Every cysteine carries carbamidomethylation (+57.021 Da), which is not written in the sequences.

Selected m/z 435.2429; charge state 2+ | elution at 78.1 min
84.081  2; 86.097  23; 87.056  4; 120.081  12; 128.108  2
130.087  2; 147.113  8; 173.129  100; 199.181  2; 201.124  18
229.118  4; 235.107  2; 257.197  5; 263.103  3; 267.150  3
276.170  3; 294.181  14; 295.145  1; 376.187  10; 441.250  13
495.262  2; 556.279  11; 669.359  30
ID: SLLDFFK
ID confidence: 99%
PTMs: none; Explained intensity: 94%; Species: Sordaria macrospora; Order taken from the database: S1-L2
Assignments:
| m/z | ion |
|---|---|
| 84.081 | Imm-K-NH3 |
| 86.097 | Imm-L/I |
| 120.081 | Imm-F |
| 130.087 | y1-NH3 |
| 147.113 | y1 |
| 173.129 | a2 |
| 201.124 | b2 |
| 229.118 | internal LD |
| 235.107 | internal DF-CO |
| 263.103 | internal DF |
| 267.150 | internal FF-CO |
| 276.170 | y2-H2O |
| 294.181 | y2 |
| 295.145 | internal FF |
| 376.187 | internal LDF |
| 441.250 | y3 |
| 556.279 | y4 |
| 669.359 | y5 |

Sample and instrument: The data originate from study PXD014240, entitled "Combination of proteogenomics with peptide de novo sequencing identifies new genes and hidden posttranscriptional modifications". The sample derives from Sordaria macrospora. Conditions of this sample: strain: R19027 (wild type); genotype: wild type; genome: PRJNA391581; material: mycelium; time: 7 days; medium: BMM liquid medium; method: trypsin digestion, pH 8. Protease for the digest: trypsin.